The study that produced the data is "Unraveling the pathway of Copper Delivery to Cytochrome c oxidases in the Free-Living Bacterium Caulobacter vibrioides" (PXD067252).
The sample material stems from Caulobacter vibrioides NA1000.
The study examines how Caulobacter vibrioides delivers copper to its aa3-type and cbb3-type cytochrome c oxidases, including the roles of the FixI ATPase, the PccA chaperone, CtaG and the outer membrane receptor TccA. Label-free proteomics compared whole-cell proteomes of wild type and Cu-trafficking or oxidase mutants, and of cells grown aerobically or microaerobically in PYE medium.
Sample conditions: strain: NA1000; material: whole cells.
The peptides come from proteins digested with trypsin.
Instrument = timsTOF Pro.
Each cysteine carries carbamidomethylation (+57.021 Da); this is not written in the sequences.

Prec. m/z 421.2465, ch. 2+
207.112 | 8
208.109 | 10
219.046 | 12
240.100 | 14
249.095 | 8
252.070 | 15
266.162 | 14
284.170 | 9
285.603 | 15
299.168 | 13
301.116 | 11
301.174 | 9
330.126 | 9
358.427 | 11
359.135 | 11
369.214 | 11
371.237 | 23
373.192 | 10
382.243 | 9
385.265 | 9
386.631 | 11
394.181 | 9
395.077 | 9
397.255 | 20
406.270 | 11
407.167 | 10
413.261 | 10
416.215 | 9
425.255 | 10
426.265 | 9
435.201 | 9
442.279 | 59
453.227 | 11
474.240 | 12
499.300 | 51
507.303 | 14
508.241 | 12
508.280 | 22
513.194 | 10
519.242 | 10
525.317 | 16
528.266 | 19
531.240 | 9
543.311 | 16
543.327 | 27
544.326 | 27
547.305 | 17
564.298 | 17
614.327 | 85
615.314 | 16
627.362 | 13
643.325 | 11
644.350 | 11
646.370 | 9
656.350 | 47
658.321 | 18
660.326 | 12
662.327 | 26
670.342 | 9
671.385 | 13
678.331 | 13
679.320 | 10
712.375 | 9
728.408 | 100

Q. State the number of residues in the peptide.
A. It has 8 residues.

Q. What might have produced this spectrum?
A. IGQTPLGR (0.98)

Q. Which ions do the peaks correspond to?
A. y4 = 442.28, y5 = 543.33, y6 = 671.39, y7 = 728.41, b3 = 299.17, y4-NH3 = 425.26, y5-H2O = 525.32, TPLG internal = 369.21

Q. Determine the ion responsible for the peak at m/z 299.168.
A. What appears at m/z 299.168 is b3, namely the first 3 residues (IGQ), charge 1+.